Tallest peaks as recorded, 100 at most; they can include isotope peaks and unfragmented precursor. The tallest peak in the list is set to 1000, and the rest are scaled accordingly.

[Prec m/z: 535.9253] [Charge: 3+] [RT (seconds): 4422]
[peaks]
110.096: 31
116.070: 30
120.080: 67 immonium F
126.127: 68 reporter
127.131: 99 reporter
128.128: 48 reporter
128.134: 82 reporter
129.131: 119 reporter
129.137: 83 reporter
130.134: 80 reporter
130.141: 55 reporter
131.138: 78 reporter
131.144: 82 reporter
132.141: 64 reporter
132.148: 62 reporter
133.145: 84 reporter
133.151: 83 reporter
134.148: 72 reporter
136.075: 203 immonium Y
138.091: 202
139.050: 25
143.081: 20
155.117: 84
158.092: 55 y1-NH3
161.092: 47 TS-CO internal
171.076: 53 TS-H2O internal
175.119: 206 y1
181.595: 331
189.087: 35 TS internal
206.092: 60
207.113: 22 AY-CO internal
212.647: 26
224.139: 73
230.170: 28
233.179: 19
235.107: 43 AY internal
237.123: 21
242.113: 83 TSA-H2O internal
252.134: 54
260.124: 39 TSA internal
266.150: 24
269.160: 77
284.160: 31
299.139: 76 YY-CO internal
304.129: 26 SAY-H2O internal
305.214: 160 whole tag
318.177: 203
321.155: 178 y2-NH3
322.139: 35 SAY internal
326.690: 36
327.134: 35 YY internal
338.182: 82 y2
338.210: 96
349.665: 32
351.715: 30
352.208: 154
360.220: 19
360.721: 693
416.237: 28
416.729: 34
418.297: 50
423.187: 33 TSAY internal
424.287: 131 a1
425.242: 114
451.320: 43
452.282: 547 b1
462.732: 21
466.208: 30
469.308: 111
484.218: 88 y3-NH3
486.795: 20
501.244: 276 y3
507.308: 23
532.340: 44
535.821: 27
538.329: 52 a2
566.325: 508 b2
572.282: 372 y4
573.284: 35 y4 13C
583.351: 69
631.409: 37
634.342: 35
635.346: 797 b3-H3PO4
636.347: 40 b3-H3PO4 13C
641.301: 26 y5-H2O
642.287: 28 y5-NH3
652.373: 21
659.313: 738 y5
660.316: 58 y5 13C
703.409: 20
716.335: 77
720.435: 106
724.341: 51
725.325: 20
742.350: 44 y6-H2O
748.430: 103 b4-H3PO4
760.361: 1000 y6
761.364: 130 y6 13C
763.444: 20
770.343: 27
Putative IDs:
* [+304.2071]-FNS[+79.9663]ITSAYYR (high, 99%)
PTMs: a TMTpro tag on the N-terminus and phosphorylation on S3
Elemental formula: C64[13C]7H106N15[15N]2O23P
Mass error: -1.2 ppm
Cleavages seen: 8 of 9
From protein: Ras-related protein Rab-12 (Rab12, P35283)
Taxon: Mus musculus
Observed mass: 1604.754 Da

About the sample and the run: The sample derives from Mus musculus. The study asks which genetic factors drive protein phosphorylation across genetically diverse mice. Heart, kidney and liver from one male and one female mouse of each of 58 Collaborative Cross strains were profiled for proteins, phosphopeptides and transcripts. Phosphorylation QTL were mapped and mediation analysis identified kinases and other regulators. Each run is a TMT multiplex of many mice. The sample: strain: Collaborative Cross strains (mixed in multiplex); material: heart; treatment: fasted 6 hours; extract: Fe-NTA phosphopeptide enrichment; multiplexed samples: male and female mice of 58 Collaborative Cross strains plus pooled reference. Cleaved with trypsin. The data were collected using HCD fragmentation.